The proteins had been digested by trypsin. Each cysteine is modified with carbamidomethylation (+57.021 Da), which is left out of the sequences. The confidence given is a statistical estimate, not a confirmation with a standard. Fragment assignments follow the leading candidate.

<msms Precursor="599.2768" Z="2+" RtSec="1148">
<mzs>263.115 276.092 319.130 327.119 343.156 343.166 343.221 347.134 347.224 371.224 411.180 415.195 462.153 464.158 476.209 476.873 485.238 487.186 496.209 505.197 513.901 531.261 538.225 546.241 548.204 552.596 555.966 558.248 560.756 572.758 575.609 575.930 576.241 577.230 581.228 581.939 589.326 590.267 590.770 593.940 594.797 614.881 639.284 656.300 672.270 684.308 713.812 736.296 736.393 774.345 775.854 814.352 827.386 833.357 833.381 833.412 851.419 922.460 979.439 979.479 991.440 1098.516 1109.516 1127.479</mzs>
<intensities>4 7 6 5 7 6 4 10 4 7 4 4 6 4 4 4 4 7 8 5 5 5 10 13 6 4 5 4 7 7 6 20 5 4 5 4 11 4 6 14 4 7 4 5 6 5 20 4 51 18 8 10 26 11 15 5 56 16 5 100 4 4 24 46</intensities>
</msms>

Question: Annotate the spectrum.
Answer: 347.22 y3, 589.33 y5, 736.39 y6, 851.42 y7, 922.46 y8, 979.48 y9, 347.13 b4, 833.41 y7-H2O, 590.27 precursor-H2O++, 590.77 precursor-NH3++, 505.20 internal DFNQ

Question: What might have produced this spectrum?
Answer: SMGADFNQTVK
Estimated confidence: 0.99